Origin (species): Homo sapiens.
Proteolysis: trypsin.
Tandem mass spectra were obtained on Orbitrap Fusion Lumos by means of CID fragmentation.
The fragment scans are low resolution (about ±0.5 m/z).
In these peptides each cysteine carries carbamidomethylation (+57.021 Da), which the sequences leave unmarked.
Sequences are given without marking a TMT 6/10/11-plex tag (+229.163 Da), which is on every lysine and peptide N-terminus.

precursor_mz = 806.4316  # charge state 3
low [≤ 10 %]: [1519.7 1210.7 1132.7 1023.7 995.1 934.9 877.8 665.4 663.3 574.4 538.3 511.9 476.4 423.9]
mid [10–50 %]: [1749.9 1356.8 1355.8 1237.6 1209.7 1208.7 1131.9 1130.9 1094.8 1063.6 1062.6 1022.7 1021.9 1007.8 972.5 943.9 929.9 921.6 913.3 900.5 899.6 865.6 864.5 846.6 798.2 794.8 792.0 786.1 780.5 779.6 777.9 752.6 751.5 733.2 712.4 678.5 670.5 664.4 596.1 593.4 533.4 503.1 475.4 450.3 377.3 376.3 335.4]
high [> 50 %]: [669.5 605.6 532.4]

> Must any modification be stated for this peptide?
No, none.

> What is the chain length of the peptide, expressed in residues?
It contains 18 residues.

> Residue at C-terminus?
K = lysine.

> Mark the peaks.
376.3: y1 +K
475.4: y2 +V
532.4: y3 +G
669.5: y4 +H
335.4: y4(2+)
899.6: y6 +TE
450.3: y6(2+)
1062.6: y7 +Y
1209.7: y8 +F
877.8: y14(2+)
913.3: y15(2+) +A
593.4: b3 +SLY
664.4: b4 +A
751.5: b5 +S
864.5: b6 +L
921.6: b7 +G
1022.7: b8 +T
1208.7: b10 +AD
1355.8: b11 +F
678.5: b11(2+)
943.9: b15(2+)
1021.9: b17(2+) +GV
780.5: y5-18
846.6: b6-18
538.3: b9-18(2+)
377.3: y1 isotope
476.4: y2 isotope
533.4: y3 isotope
665.4: b4 isotope
670.5: y4 isotope
752.6: b5 isotope
865.6: b6 isotope
900.5: y6 isotope
1023.7: b8 isotope
1063.6: y7 isotope
1210.7: y8 isotope

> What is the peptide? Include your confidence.
* SLYASLGTADFYTEHGVK (very high)